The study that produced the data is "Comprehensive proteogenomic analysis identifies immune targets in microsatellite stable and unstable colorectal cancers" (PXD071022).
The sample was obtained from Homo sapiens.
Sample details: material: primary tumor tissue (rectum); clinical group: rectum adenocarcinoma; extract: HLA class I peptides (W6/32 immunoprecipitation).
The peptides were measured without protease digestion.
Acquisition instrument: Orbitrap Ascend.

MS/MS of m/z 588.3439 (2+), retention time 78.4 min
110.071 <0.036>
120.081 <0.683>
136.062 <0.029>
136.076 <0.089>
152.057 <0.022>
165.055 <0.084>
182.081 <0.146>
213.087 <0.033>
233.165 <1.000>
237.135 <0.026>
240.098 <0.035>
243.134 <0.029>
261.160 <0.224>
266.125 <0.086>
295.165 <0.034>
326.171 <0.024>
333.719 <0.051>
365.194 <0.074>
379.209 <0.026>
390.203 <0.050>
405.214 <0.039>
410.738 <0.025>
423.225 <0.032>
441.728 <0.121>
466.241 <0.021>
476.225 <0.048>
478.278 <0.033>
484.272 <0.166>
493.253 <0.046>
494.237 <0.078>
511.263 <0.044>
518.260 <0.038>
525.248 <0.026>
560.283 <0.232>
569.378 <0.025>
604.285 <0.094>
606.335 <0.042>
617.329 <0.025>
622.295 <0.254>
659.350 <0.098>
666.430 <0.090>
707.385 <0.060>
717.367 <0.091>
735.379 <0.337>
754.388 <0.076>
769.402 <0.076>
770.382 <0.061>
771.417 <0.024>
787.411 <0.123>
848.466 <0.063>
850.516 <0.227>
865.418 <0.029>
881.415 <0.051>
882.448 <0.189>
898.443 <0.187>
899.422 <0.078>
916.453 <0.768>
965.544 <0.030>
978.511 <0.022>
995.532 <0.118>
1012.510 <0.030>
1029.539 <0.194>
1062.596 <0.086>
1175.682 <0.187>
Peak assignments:
mz,ion
326.171,b(3)
333.719,y(6)^2
405.214,b(4)-H2O
423.225,b(4)
569.378,y(5)
666.430,y(6)
850.516,y(8)
965.544,y(9)
1062.596,y(10)
1175.682,parent
Likeliest peptide: LPDPSPPARLL
Estimated confidence: 90%
Modified residues: none
Molecular formula: C54H90N14O15
Calculated mass: 1174.6710 Da
Precursor error: +1.9 ppm
Bond coverage: 6 of 10
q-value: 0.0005
Residues the ladder does not order: P7-L11
Further peaks fit a co-eluting peptide: FLEQVHQLY, 2+, precursor 588.81. Ions: y(1) 182.081, b(2) 261.160, y(2) 295.165, b(3) 390.203, b(4) 518.260, y(4) 560.283, b(5) 617.329, y(5) 659.350, b(6) 754.388, y(6) 787.411, b(7) 882.448, y(7) 916.453, b(8) 995.532, y(8) 1029.539